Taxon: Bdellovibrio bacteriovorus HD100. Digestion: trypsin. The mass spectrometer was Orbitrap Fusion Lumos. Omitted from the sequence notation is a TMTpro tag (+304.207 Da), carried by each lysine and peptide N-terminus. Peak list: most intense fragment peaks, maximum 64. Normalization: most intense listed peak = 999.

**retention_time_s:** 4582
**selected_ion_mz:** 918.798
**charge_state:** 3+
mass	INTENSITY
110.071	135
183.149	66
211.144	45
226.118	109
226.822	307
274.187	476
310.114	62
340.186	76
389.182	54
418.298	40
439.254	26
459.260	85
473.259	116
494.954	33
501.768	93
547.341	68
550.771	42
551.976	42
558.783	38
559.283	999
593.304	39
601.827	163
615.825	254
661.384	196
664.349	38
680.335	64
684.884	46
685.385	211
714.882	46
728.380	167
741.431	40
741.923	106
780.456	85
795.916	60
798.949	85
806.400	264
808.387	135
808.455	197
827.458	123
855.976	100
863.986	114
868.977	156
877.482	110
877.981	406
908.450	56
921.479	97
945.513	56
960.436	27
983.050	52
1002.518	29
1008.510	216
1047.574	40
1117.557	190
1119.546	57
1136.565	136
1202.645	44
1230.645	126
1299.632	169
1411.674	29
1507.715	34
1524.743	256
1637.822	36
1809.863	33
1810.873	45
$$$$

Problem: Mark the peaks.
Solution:
mz,ion
110.071,imm H
183.149,internal LP-CO
211.144,internal LP
226.118,internal PQ
274.187,y2
310.114,internal HGD
389.182,internal PQY
418.298,b1
473.259,b5^2+
501.768,b6^2+
547.341,b2
550.771,b7-NH3^2+
559.283,b7^2+
593.304,y5
615.825,b8^2+
661.384,b3
664.349,b9^2+
680.335,y6
728.380,b10^2+
780.456,a4
808.387,y8
808.455,b4
908.450,b13-H2O^2+
921.479,y9
945.513,b5
1008.510,y10
1117.557,b7
1119.546,y11-NH3
1136.565,y11
1202.645,a8
1230.645,b8
1299.632,y12
1507.715,y14-NH3
1524.743,y14
1637.822,y15
1809.863,y17
1810.873,y17 iso1

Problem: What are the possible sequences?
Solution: LENFHGDLPQYQSLGASGFDVR (prob. 99%)

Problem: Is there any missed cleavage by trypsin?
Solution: Missed cleavages: none.

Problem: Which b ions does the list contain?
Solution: b1, b2, b3, b4, b5, b6, b7, b8, b9 and b10.

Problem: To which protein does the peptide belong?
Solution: Deoxyuridine 5'-triphosphate nucleotidohydrolase (dut, P61906), residues 11 to 32.

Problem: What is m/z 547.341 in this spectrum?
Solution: Identity of m/z 547.341: b2 - the first 2 residues (LE), charge 1+.